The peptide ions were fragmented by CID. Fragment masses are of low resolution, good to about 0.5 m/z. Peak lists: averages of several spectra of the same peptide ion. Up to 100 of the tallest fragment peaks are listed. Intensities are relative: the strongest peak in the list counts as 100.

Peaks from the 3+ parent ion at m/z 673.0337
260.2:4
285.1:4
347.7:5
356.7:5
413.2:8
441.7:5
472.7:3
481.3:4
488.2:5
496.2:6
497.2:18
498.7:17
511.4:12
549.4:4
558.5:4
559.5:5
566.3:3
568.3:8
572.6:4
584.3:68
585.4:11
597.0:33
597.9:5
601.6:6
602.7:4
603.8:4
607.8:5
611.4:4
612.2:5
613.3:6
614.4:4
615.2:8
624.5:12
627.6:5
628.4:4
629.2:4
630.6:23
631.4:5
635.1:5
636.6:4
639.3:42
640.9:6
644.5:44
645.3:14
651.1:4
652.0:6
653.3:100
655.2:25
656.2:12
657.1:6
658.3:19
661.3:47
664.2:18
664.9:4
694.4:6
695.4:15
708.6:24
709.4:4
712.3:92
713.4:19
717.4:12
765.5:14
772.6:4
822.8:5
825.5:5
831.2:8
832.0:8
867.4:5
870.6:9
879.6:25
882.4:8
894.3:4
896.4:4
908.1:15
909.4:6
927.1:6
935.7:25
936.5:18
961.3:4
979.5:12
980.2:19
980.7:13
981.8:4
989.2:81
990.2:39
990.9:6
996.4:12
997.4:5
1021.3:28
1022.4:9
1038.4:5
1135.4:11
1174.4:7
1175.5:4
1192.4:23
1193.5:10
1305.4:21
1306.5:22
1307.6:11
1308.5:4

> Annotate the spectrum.
260.2 = y2, 584.3 = y5, 712.3 = y6, 825.5 = y7, 413.2 = y7^2+, 882.4 = y8, 996.4 = y9, 498.7 = y9^2+, 658.3 = b6, 908.1 = b8, 1021.3 = b9, 511.4 = b9^2+, 1135.4 = b10, 568.3 = b10^2+, 1192.4 = b11, 597.0 = b11^2+, 1305.4 = b12, 653.3 = b12^2+, 717.4 = b13^2+, 879.6 = b16^2+, 935.7 = b17^2+, 870.6 = b16-H2O^2+, 585.4 = y5 M+1, 713.4 = y6 M+1, 997.4 = y9 M+1, 1022.4 = b9 M+1, 1193.5 = b11 M+1

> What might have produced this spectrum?
Q[-17.0265]PFSNTHLINGIQPNLLK, probability 0.99

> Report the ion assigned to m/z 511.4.
m/z 511.4 is due to b9^2+, that is, the first 9 residues (QPFSNTHLI), charge 2+.

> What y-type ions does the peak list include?
y2, y5, y6, y7, y8 and y9.

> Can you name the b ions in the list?
b6, b8, b9, b10, b11, b12, b13, b16 and b17.

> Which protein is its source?
NADH-quinone oxidoreductase subunit F (nuoF, P31979), residues 425 to 442.